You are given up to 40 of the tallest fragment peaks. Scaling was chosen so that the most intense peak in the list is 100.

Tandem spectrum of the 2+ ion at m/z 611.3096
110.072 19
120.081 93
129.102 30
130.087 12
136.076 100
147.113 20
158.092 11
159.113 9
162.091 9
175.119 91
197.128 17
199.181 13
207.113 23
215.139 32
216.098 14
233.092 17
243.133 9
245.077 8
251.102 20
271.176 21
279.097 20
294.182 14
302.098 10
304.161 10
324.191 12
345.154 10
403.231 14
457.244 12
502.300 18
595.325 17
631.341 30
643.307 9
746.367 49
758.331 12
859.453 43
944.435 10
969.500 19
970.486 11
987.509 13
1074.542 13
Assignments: 175.119 y1; 304.161 y2; 403.231 y3; 502.300 y4; 631.341 y5; 746.367 y6; 859.453 y7; 987.509 y8; 1074.542 y9; 158.092 y1-NH3; 969.500 y8-H2O; 970.486 y8-NH3; 345.154 b3-H2O; 207.113 a2; 216.098 int. SQ; 245.077 int. DE; 120.081 imm. F
Plausible peptides: {"FSQLDEVVER": "very strong"}
PTMs: none
Monoisotopic mass: 1220.6037 Da
Precursor mass error: +0.8 ppm
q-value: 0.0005
Protein match: Aldehyde dehydrogenase, mitochondrial (LOC118273932, A0A2H1VQY3)
Residues: 419-428
Order taken from the database: none

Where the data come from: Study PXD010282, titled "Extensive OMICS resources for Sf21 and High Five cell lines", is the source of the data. Organisms in this study: Spodoptera frugiperda and Trichoplusia ni. Experimental condition: strain: Sf21; material: cells; extract: tryptic peptides, high pH reversed-phase prefractionated; method: MaxQuant Andromeda peak list, HCD FTMS. Proteins were proteolysed with trypsin. Note that fragments of known charge are reported as if singly charged.